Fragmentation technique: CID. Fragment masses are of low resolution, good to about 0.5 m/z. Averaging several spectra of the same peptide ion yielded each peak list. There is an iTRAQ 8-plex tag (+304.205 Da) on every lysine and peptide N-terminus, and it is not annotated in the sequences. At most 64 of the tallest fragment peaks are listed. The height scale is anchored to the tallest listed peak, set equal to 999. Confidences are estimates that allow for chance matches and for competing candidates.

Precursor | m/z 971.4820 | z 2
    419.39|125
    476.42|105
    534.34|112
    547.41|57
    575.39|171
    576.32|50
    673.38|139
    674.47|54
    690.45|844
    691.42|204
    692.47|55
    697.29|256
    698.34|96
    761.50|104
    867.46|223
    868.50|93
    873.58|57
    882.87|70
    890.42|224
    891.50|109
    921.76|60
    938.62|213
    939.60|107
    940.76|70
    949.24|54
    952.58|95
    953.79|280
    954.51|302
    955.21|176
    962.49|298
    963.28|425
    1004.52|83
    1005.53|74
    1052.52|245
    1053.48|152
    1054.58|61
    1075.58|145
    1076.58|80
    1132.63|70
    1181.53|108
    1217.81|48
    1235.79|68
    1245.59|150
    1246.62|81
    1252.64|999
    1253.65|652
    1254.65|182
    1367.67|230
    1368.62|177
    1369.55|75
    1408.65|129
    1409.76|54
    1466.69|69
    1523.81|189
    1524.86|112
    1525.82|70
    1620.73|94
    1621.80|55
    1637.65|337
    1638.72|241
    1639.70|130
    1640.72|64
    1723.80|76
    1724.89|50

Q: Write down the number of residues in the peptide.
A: Number of residues: 16.

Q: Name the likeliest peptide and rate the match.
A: NGVDAENAGIYGSQSR [99%]

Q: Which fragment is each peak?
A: 419.39: b1, 476.42: b2, 534.34: y5, 547.41: a3, 575.39: b3, 576.32: b3 isotope, 673.38: b4-NH3, 674.47: b4-NH3 isotope, 690.45: b4, 691.42: b4 isotope, 697.29: y6, 698.34: y6 isotope, 761.50: b5, 867.46: y8, 868.50: y8 isotope, 873.58: b6-NH3, 890.42: b6, 891.50: b6 isotope, 938.62: y9, 939.60: y9 isotope, 962.49: prec-H2O++, 1004.52: b7, 1052.52: y10, 1053.48: y10 isotope, 1075.58: b8, 1076.58: b8 isotope, 1132.63: b9, 1181.53: y11, 1245.59: b10, 1246.62: b10 isotope, 1252.64: y12, 1253.65: y12 isotope, 1367.67: y13, 1368.62: y13 isotope, 1408.65: b11, 1409.76: b11 isotope, 1466.69: y14, 1523.81: y15, 1524.86: y15 isotope

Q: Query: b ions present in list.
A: b1, b2, b3, b4, b5, b6, b7, b8, b9, b10 and b11.

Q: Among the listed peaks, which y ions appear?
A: y5, y6, y8, y9, y10, y11, y12, y13, y14 and y15.

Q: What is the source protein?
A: Protein LHCP TRANSLOCATION DEFECT (LTD, Q8VY88), residues 65 to 80.

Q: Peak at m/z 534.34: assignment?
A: m/z 534.34, ion y5, the last 5 residues (GSQSR), charge 1+.